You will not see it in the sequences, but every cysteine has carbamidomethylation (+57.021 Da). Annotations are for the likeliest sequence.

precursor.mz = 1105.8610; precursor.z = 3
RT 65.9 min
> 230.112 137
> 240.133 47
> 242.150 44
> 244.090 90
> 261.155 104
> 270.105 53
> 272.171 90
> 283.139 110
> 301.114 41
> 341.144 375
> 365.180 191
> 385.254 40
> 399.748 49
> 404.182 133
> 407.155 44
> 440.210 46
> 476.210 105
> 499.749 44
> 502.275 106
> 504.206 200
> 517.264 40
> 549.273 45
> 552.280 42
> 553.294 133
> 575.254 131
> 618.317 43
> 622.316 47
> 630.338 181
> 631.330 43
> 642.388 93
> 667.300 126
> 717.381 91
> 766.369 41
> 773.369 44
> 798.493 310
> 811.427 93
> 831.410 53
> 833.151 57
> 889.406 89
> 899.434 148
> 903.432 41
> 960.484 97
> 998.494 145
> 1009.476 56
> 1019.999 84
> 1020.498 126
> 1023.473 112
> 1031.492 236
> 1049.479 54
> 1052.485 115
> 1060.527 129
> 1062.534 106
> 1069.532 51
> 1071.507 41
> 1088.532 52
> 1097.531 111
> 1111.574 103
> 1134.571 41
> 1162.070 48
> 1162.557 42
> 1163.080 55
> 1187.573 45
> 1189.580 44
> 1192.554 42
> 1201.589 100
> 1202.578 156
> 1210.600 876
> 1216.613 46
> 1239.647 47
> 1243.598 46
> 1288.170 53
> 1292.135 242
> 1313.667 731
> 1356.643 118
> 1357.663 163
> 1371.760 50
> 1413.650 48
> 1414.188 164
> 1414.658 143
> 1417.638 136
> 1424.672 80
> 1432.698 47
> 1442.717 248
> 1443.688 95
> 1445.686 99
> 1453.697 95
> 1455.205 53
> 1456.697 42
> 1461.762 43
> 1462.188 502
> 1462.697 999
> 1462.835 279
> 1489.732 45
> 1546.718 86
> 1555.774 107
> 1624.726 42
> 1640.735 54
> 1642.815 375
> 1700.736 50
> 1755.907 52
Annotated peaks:
  798.493 y7
  399.748 y7++
  1019.999 y17++
  1069.532 y18++
  1162.070 y20++
  1210.600 y21++
  1292.135 y22++
  1356.643 y23++
  1413.650 y24++
  1462.188 y25++
  230.112 b3
  1060.527 y18-H2O++
  1201.589 y21-H2O++
  1453.697 y25-NH3++
  1640.735 b15-H2O
  283.139 internal-PGQ
  341.144 internal-PNE
  407.155 internal-NEY
  504.206 internal-YPNE
  1020.498 y17++ M+1
  1462.697 y25++ M+1
Assignment: ASAYPNEYPGQVYAFNWCLNGDGVTPLRR (high, 90%)
Elemental formula: C149H215N41O44S
Mass error: +1.3 ppm
Matched intensity: 38%
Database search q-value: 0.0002
Protein: Uncharacterized protein (PHATRDRAFT_45653, B7FYE8)
Location: 345-373
Organism: Phaeodactylum tricornutum
Observed mass: 3314.561 Da
Order not shown by the fragments: A1-A3, G10-Q11, Y13-D22, G23-R29
Likely interfering peptide: QITNISIEPGVEVDVTINDR, charge 2, m/z 1106.58; its peaks: b2 242.150, y5 618.317, y11 1216.613, y12 1313.667, y13 1442.717, y15 1642.815, y16 1755.907

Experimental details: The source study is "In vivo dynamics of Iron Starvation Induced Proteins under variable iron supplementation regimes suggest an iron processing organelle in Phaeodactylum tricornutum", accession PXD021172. In terms of species, the sample is from Phaeodactylum tricornutum. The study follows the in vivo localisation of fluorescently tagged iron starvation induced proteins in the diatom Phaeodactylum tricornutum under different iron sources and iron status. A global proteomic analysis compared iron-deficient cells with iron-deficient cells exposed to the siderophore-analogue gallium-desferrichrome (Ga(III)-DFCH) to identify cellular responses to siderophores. Conditions of this sample: material: cells. Enzyme used for proteolysis: trypsin. The mass spectrometer was Q Exactive Plus.